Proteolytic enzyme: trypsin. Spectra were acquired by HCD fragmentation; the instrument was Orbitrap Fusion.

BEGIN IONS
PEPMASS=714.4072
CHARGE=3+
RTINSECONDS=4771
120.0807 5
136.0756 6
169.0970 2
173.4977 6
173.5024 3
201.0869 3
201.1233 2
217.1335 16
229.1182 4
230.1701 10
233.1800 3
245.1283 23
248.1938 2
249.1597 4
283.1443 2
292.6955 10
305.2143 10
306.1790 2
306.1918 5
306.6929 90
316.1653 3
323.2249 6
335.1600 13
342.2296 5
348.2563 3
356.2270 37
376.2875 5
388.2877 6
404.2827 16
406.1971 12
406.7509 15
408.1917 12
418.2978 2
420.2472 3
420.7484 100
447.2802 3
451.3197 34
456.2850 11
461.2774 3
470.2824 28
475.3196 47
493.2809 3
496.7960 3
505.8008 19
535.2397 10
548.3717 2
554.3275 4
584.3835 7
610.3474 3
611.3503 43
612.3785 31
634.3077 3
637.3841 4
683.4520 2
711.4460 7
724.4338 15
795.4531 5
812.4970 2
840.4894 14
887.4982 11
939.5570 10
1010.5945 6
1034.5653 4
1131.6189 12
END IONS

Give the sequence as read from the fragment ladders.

The precursor at m/z 714.4072, charge 3+, has a neutral mass of 2140.200 Da.

y series, read from the C-terminus, beginning at water plus a proton (19.018):
y1 451.3197: +432.3019 = K(+304.21)
y2 611.3503: +160.0306 = C(+57.02)
y3 724.4338: +113.0835 = L/I
y4 887.4982: +163.0644 = Y
y5 1034.5653: +147.0671 = F
y6 1131.6189: +97.0536 = P
Gap between the last y ion and the whole peptide (MH+): 1009.59 = residues left unassigned

We read the b series from the N-terminus, starting from a proton (1.007):
b1 404.2827: +403.2754 = V with the terminal +304.21
b2 475.3196: +71.0369 = A
b3 612.3785: +137.0589 = H
b4 711.4460: +99.0675 = V
b5 840.4894: +129.0434 = E
b6 939.5570: +99.0676 = V
b7 1010.5945: +71.0375 = A

The match is the peptide (tmtpro)-VAHVEVAPFYIC(cam)K(tmtpro). Its calculated mass is 2140.200 Da. Telling L from I takes more than these masses.

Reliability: 99%
Peak annotations: 120.0807 -> imm. F, 136.0756 -> imm. Y, 169.0970 -> int. AP, 201.1233 -> int. VE-CO, 217.1335 -> int. PF-CO, 229.1182 -> int. VE, 245.1283 -> int. PF, 305.2143 -> whole tag, 306.1790 -> y2^2, 306.6929 -> b3^2, 316.1653 -> int. APF, 356.2270 -> b4^2, 376.2875 -> a1, 404.2827 -> b1, 408.1917 -> int. PFY, 420.7484 -> b5^2, 451.3197 -> y1, 461.2774 -> b6-H2O^2, 470.2824 -> b6^2, 475.3196 -> b2, 496.7960 -> b7-H2O^2, 505.8008 -> b7^2, 554.3275 -> b8^2, 584.3835 -> a3, 611.3503 -> y2, 612.3785 -> b3, 683.4520 -> a4, 711.4460 -> b4, 724.4338 -> y3, 812.4970 -> a5, 840.4894 -> b5, 887.4982 -> y4, 939.5570 -> b6, 1010.5945 -> b7, 1034.5653 -> y5, 1131.6189 -> y6